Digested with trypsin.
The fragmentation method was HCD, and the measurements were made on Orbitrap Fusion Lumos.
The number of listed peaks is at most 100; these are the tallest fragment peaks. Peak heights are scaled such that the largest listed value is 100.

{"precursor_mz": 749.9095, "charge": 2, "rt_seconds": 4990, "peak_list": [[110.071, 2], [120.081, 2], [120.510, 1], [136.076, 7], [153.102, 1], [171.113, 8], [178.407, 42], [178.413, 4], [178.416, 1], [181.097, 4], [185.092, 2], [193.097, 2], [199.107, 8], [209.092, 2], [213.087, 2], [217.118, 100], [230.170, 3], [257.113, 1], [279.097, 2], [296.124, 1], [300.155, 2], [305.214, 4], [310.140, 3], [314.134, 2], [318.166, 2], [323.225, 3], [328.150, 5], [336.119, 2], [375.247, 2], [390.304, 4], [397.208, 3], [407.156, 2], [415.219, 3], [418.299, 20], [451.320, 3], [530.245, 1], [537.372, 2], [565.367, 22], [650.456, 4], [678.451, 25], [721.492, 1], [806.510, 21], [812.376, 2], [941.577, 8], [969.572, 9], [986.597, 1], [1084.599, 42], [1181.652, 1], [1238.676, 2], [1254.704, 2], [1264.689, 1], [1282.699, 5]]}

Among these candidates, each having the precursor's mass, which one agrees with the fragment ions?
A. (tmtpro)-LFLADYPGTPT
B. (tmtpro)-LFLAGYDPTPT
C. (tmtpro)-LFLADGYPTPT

The answer is B, (tmtpro)-LFLAGYDPTPT.

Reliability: confident, 99%
Peak labels: {"y2": 217.118, "y3": 318.166, "y4": 415.219, "y5": 530.245, "b1": 418.299, "b2": 565.367, "b3": 678.451, "b5": 806.510, "b6": 969.572, "b7": 1084.599, "b8": 1181.652, "b9": 1282.699, "y2-H2O": 199.107, "y3-H2O": 300.155, "y4-H2O": 397.208, "b9-H2O": 1264.689, "a1": 390.304, "a2": 537.372, "a3": 650.456, "a6": 941.577, "a9": 1254.704, "int. DP-CO": 185.092, "int. DP": 213.087, "int. YD": 279.097, "int. DPT-H2O": 296.124, "int. DPT": 314.134, "int. GYD": 336.119, "int. AGYD": 407.156, "imm. F": 120.081, "imm. Y": 136.076, "intact tag": 305.214}